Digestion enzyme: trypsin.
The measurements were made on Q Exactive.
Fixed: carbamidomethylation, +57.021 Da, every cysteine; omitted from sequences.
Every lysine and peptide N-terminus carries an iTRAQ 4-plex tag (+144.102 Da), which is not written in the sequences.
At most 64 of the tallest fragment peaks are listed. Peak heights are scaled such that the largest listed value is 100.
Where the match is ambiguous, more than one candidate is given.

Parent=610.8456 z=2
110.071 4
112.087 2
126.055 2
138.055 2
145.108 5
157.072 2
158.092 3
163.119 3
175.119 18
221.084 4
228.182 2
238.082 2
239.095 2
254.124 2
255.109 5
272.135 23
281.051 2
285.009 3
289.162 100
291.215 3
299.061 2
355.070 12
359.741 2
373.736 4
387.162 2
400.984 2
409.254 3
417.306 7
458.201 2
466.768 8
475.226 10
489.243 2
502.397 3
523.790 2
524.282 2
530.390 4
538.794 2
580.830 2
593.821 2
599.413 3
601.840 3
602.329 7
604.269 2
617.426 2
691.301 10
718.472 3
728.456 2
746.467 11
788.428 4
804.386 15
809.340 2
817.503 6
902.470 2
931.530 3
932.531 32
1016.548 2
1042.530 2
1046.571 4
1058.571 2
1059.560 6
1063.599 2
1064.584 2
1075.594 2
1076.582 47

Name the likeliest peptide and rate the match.
KLSEADNR
Conf.: very strong, 99%

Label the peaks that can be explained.
imm R-NH3 = 112.087; whole tag = 145.108; y1-NH3 = 158.092; y1 = 175.119; y2-NH3 = 272.135; y2 = 289.162; b4++ = 373.736; y3-NH3 = 387.162; b5++ = 409.254; b1 = 417.306; y4-NH3 = 458.201; b6++ = 466.768; y4 = 475.226; a2 = 502.397; b7++ = 523.790; b2 = 530.390; b3-H2O = 599.413; parent-H2O++ = 601.840; parent-NH3++ = 602.329; y5 = 604.269; b3 = 617.426; y6 = 691.301; a4 = 718.472; b4-H2O = 728.456; b4 = 746.467; y7 = 804.386; b5 = 817.503; b6 = 932.531; b7 = 1046.571

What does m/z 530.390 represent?
m/z 530.390 is b2: the first 2 residues (KL), charge 1+.

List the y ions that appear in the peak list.
y1, y2, y4, y5, y6 and y7.

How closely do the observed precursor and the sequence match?
The calculated m/z comes out at 610.8455, for an error of +0.2 ppm.